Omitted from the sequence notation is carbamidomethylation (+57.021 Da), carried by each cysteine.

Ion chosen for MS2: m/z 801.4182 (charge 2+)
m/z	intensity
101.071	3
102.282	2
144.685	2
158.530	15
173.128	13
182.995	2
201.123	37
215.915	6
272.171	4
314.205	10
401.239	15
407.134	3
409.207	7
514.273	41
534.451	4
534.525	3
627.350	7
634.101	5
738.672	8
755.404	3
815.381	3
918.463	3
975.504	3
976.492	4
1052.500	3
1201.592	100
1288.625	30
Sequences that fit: {"SLLSPEGYQLPQNR": 0.99}
Molecular formula: C70H112N20O23
Calculated monoisotopic mass: 1600.8209 Da
Mass error: +0.6 ppm
Share of listed intensity explained: 79%
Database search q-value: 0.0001
Organism: Homo sapiens
Annotated peaks:
- imm Q, 101.071
- a2, 173.128
- b2, 201.123
- b3, 314.205
- b4, 401.239
- y4, 514.273
- y5, 627.350
- y6, 755.404
- y7, 918.463
- y8, 975.504
- y10, 1201.592
- y11, 1288.625

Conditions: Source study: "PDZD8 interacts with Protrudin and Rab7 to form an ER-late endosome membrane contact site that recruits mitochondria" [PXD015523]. The specimen is from Homo sapiens. The protein sample was treated with trypsin for digestion. The measurements were made on Q Exactive Plus. Note that fragments of known charge are reported as if singly charged.